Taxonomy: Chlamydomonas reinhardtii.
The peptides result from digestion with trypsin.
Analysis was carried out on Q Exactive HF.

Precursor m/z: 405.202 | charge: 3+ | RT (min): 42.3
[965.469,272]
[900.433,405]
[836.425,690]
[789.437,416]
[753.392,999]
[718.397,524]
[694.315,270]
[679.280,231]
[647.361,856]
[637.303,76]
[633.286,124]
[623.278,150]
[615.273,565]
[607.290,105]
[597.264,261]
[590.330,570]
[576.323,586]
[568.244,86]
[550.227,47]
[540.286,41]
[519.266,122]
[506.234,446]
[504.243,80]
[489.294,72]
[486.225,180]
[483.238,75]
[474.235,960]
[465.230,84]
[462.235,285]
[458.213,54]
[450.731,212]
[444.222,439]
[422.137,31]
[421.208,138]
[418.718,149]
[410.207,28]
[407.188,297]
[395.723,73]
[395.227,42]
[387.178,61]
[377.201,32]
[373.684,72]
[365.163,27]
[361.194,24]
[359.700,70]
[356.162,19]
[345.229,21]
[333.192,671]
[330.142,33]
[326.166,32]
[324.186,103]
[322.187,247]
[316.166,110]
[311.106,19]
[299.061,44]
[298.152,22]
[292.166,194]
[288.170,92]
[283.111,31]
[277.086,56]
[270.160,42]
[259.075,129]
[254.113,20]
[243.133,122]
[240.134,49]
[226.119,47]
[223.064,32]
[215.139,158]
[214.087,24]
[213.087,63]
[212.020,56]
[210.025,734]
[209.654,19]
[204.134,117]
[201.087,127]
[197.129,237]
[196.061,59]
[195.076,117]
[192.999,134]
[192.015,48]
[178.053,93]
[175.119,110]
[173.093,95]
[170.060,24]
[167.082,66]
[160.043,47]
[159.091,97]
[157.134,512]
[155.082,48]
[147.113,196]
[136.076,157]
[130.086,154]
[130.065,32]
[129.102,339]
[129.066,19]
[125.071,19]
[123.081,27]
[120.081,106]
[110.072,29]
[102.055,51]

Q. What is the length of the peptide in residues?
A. The peptide has 9 residues.

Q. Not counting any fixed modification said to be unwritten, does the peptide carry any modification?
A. Yes, report oxidation on M4.

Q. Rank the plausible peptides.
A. ALEM(ox)YKEWK [0.98]

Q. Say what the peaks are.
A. 102.055 immonium E, 129.102 y1-H2O, 130.086 y1-NH3, 136.076 immonium Y, 147.113 y1, 157.134 a2, 159.091 immonium W, 316.166 y2-NH3, 333.192 y2, 377.201 y5^2, 421.208 YKE internal, 444.222 y3-H2O, 462.235 y3, 506.234 y7-H2O^2, 568.244 EM(ox)YK internal, 590.330 y4, 607.290 YKEW internal, 753.392 y5, 836.425 y6-CH4SO, 900.433 y6, 965.469 y7-CH4SO

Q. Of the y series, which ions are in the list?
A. y1, y2, y3, y4, y5 and y6.